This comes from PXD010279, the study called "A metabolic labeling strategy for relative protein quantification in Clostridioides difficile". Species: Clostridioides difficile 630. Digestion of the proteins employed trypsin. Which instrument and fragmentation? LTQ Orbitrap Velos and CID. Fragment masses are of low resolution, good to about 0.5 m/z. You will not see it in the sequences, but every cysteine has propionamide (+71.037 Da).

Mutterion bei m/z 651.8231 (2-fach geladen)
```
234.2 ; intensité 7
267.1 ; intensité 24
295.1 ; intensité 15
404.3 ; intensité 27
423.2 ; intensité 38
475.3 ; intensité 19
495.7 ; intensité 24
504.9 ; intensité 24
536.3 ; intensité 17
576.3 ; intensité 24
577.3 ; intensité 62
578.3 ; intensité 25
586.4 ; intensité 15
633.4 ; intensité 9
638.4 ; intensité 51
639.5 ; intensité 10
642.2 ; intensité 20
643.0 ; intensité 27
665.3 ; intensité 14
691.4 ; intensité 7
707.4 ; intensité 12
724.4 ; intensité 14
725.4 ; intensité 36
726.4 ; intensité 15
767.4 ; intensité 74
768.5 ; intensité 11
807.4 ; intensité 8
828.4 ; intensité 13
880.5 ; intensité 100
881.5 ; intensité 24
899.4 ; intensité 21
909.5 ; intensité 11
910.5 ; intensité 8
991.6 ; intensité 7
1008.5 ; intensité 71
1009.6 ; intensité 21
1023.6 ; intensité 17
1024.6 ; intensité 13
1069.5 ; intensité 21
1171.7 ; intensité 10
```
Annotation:
| m/z | ion |
|---|---|
| 234.2 | y2 +SK |
| 404.3 | y4 +GL |
| 475.3 | y5 +A |
| 638.4 | y6 +Y |
| 767.4 | y7 +E |
| 880.5 | y8 +L |
| 1008.5 | y9 +Q |
| 504.9 | y9++ |
| 1171.7 | y10 +Y |
| 586.4 | y10++ |
| 295.1 | b2 +MY |
| 423.2 | b3 +Q |
| 536.3 | b4 +L |
| 665.3 | b5 +E |
| 828.4 | b6 +Y |
| 899.4 | b7 +A |
| 1069.5 | b9 +GL |
| 991.6 | y9-NH3 |
| 577.3 | y10-H2O++ |
| 267.1 | a2 |
| 643.0 | parent-H2O++ |
| 639.5 | y6 isotope |
| 768.5 | y7 isotope |
| 881.5 | y8 isotope |
| 1009.6 | y9 isotope |
Suggested sequence: MYQLEYAGLSK - 0.99
Formula: C59H91N13O18S; Calculated mass: 1301.6326 Da; Mass error: -0.7 ppm; Explained intensity: 75%; From protein: Cell surface protein cwp84 (cwp84, Q183M1); Organism: Clostridioides difficile; Measured neutral mass: 1301.632 Da; Order taken from the database: G8-L9, S10-K11